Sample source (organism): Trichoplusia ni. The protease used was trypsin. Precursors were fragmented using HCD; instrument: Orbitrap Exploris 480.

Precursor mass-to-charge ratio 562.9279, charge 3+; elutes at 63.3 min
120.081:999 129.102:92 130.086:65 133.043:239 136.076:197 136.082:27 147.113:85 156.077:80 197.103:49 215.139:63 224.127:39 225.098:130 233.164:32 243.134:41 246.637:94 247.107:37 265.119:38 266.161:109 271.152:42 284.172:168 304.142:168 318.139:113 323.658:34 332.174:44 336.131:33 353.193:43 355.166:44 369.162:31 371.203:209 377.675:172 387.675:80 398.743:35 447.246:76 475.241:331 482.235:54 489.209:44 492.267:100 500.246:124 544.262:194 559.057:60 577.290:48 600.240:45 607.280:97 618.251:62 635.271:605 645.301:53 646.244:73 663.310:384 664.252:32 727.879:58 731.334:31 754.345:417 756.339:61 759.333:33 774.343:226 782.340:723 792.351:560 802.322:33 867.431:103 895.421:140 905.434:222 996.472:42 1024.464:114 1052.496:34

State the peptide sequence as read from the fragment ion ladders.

The precursor is at m/z 562.9279, its charge is 3+, and its neutral mass is 1685.762 Da.

From a start of water plus a proton (19.018), the y ions read from the C-terminal end:
y1 147.113: +128.095 = K
y2 284.172: +137.059 = H
y3 371.203: +87.031 = S
y4 500.246: +129.043 = E
y5 663.310: +163.064 = Y
y6 792.351: +129.041 = E
y7 905.434: +113.083 = L/I
y8 1052.496: +147.062 = F
MH+ - last y ion: 634.27 = unidentified residues

In the b series, reading runs from the N-terminus and begins at a proton (1.007):
b2 271.152: +270.145 = possibly N + R
b4 475.241: +204.089 = possibly F + G
b5 635.271: +160.030 = C(+57.02)
b6 782.340: +147.069 = F
b7 895.421: +113.081 = L/I
b8 1024.464: +129.043 = E

What the steps support is [270.145 Da][204.089 Da]C(cam)FLEYESHK; they leave the rest open. Any L could be I.

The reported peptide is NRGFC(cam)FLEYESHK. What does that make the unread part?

NR accounts for the 270.145 gap (calc. 270.144).
GF accounts for the 204.089 gap (calc. 204.090).
Calculated mass 1685.762 Da; observed 1685.762 Da.

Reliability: 99%
Assignments: 120.081 -> F immonium; 129.102 -> y1-H2O; 130.086 -> y1-NH3; 133.043 -> C(cam) immonium; 136.076 -> Y immonium; 147.113 -> y1; 156.077 -> b3-NH3++; 197.103 -> internal SH-CO; 215.139 -> internal LE-CO; 225.098 -> internal SH; 243.134 -> internal LE; 266.161 -> y2-H2O; 271.152 -> b2; 284.172 -> y2; 318.139 -> b5++; 353.193 -> y3-H2O; 371.203 -> y3; 387.675 -> y6-H2O++; 447.246 -> a4; 475.241 -> b4; 482.235 -> y4-H2O; 500.246 -> y4; 607.280 -> a5; 618.251 -> b5-NH3; 635.271 -> b5; 645.301 -> y5-H2O; 663.310 -> y5; 754.345 -> a6; 774.343 -> y6-H2O; 782.340 -> b6; 792.351 -> y6; 867.431 -> a7; 895.421 -> b7; 905.434 -> y7; 996.472 -> a8; 1024.464 -> b8; 1052.496 -> y8